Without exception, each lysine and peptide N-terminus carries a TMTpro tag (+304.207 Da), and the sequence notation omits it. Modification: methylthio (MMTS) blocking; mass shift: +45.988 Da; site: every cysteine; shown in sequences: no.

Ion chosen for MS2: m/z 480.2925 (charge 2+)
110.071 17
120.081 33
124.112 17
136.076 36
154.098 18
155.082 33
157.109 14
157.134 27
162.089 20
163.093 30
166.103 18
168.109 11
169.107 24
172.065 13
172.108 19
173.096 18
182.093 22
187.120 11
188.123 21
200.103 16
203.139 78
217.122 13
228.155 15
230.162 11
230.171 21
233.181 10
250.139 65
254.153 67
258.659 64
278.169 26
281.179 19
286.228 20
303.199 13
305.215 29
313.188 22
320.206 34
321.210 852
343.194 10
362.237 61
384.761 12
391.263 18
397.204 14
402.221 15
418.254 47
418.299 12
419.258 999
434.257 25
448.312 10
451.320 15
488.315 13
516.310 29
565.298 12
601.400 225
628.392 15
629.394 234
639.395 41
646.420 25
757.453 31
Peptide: GGPLQAL
Posterior probability: 0.95
Mods: only the fixed ones
Explained intensity: 50%
Bond coverage: 5 of 6
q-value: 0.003
From protein: Lamina-associated polypeptide 2, isoforms beta/gamma (TMPO, P42167)
Observed mass: 958.570 Da
Specificity: one end was not made by the enzyme
Residues whose order the peaks leave open: A6-L7
Explained peaks:
ion	m/z
y2	203.139
b1	362.237
b2	419.258
b3	516.310
b4	629.394
b5	757.453
y3-H2O	313.188
a2	391.263
a3	488.315
a4	601.400
internal GP	155.082
internal QA-CO	172.108
internal QA	200.103
cleaved tag	305.215

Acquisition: Sample from Homo sapiens. The sample: strain: LNCaP; material: nuclear lysate. Protein digestion was performed with trypsin. The measurements used Orbitrap Exploris 480 as the mass spectrometer and HCD for fragmentation.